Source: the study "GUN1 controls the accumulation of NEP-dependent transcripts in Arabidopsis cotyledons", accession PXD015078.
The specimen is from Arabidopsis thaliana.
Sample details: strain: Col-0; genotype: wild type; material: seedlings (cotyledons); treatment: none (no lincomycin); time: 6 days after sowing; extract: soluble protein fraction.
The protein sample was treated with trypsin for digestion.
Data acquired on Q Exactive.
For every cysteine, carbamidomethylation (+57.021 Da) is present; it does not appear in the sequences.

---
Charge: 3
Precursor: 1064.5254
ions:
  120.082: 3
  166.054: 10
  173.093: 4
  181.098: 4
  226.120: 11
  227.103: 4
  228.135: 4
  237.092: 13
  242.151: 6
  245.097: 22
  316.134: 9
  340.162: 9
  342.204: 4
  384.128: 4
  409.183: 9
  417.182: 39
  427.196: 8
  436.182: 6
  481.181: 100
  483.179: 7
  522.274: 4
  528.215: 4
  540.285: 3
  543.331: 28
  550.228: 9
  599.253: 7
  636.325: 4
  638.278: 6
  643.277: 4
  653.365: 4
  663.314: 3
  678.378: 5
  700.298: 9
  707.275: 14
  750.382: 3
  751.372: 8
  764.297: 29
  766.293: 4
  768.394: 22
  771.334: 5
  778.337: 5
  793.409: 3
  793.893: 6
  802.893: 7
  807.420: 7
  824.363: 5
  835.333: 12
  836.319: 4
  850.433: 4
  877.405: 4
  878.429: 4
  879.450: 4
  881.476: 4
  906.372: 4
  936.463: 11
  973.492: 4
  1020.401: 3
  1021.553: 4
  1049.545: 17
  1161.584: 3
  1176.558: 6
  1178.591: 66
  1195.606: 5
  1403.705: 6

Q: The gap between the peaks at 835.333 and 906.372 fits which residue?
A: Taking the difference yields 71.039, in agreement with alanine (A), residue mass 71.037.

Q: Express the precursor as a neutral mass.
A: Applying (m/z − 1.00728) × 3 yields 3190.554 Da.

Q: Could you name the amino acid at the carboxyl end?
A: M = methionine.

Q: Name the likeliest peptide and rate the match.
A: LQLWHEELEPQNSLLDILNAAGPEPM(+15.99)AM(+15.99) [99%]

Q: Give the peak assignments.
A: y1+ at 166.054 | y2+ at 237.092 | y3+ at 384.128 | y4+ at 481.181 | y6+ at 707.275 | y7+ at 764.297 | y8+ at 835.333 | y9+ at 906.372 | b2+ at 242.151 | b5+ at 678.378 | b6+ at 807.420 | b7+ at 936.463 | b8+ at 1049.545 | b9+ at 1178.591 | b11+ at 1403.705 | b13++ at 802.893 | b16++ at 973.492 | y2-CH4SO+ at 173.093 | y4-CH4SO+ at 417.182 | y6-CH4SO+ at 643.277 | y7-CH4SO+ at 700.298 | y8-CH4SO+ at 771.334 | b13-H2O++ at 793.893 | b14-H2O++ at 850.433 | a8+ at 1021.553 | int PQ at 226.120 | int EP at 227.103 | int LN at 228.135 | int PM(+15.99) at 245.097 | int PM(+15.99)A at 316.134 | int PQN at 340.162 | int LLD at 342.204 | int PQNS at 427.196 | int PQNSLL at 653.365

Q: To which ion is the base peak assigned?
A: At m/z 481.181: y4+, corresponding to the last 4 residues (PMAM), charge 1+.

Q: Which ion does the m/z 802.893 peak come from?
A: For m/z 802.893, the assignment is b13++: the first 13 residues (LQLWHEELEPQNS), charge 2+.